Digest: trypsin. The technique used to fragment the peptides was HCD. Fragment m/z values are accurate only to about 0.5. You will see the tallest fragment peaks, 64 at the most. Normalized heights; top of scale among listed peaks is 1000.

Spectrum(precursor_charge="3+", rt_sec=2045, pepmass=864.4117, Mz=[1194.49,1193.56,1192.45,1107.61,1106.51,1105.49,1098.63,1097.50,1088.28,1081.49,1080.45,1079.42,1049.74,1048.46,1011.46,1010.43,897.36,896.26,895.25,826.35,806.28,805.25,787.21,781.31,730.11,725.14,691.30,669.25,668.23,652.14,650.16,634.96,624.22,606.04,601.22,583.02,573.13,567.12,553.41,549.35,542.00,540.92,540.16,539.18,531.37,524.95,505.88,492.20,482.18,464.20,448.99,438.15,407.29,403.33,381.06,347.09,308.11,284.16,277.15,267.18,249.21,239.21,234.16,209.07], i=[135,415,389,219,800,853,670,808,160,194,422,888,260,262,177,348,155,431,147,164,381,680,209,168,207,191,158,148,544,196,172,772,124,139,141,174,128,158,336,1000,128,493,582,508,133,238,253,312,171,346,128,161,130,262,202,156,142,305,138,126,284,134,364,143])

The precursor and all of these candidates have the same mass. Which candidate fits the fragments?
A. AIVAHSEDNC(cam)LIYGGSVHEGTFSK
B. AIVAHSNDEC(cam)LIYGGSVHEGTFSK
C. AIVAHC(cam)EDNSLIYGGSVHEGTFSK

Chosen: C (AIVAHC(cam)EDNSLIYGGSVHEGTFSK). The matched b and y ions number 19 for A, 20 for B and 25 for C.

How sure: 0.99
Annotation: y2 = 234.16, b3 = 284.16, y3 = 381.06, y7²⁺ = 403.33, b8²⁺ = 448.99, y4 = 482.18, b5 = 492.20, b9²⁺ = 505.88, y10²⁺ = 524.95, y5 = 539.18, b10²⁺ = 549.35, y11²⁺ = 553.41, b11²⁺ = 606.04, y12²⁺ = 634.96, b6 = 652.14, y6 = 668.23, y6 13C = 669.25, y13²⁺ = 691.30, b7 = 781.31, y7 = 805.25, y7 13C = 806.28, b8 = 896.26, b8 13C = 897.36, b9 = 1010.43, b9 13C = 1011.46, y10 = 1048.46, b10-H2O = 1079.42, b10-H2O 13C = 1080.45, b10 = 1097.50, b10 13C = 1098.63, y11 = 1105.49, b11-H2O = 1192.45